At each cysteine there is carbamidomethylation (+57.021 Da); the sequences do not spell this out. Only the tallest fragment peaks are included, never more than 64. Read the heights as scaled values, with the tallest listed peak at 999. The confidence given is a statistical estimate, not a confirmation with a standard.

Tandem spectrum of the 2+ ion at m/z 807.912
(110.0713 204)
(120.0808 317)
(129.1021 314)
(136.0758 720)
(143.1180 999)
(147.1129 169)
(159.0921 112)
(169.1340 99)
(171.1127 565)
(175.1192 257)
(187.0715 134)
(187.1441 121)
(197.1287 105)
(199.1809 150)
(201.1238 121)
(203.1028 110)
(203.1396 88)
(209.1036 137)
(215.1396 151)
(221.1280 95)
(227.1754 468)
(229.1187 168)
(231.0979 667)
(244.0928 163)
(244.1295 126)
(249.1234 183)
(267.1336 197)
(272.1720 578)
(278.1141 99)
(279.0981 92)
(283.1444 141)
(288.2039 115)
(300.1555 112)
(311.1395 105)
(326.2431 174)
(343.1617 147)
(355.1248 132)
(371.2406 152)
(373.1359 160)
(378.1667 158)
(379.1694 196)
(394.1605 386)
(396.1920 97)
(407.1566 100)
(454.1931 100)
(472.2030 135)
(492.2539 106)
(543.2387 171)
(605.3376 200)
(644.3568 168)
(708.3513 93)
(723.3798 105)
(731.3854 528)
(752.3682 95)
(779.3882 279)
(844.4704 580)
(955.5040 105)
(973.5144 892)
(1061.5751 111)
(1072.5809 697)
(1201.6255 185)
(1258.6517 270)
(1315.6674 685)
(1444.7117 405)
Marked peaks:
175.1192  y1+ +R
272.1720  y2+ +P
371.2406  y3+ +V
644.3568  y5+ +CL
731.3854  y6+ +S
844.4704  y7+ +L
973.5144  y8+ +E
1072.5809  y9+ +V
1201.6255  y10+ +E
1258.6517  y11+ +G
1315.6674  y12+ +G
1444.7117  y13+ +E
171.1127  b2+ +AV
300.1555  b3+ +E
543.2387  b6+ +GGE
955.5040  y8-H2O+
396.1920  b5-H2O+
143.1180  a2+
169.1340  internal VP-CO
187.0715  internal EG
197.1287  internal VP
201.1238  internal LS
229.1187  internal VE
244.0928  internal EGG
343.1617  internal VEGG
373.1359  internal EGGE
Sequence: AVEGGEVELSCLVPR
Match confidence: high
Modifications: only the fixed ones
Chemical formula: C68H115N19O24S
Monoisotopic mass: 1613.8083 Da
Share of listed intensity explained: 54%
From protein: Cell adhesion molecule 4 (CADM4, F1N646)
Residues: 132-146

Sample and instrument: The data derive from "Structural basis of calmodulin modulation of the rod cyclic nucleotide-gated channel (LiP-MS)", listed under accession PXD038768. The specimen is from Bos taurus. Limited proteolysis coupled to mass spectrometry (LiP-MS) was used to map structural changes in the rod cyclic nucleotide-gated channel when it binds calmodulin, directly in native bovine rod outer segment membranes. Membrane suspensions were incubated with increasing amounts of calmodulin (0-3 ug) and briefly digested with proteinase K (LiP), or mock-treated with water as trypsin-only controls, in quadruplicates. Experimental condition: material: rod outer segment membranes. The protein sample was treated with trypsin for digestion. Instrument and fragmentation method: Orbitrap Exploris 480, HCD.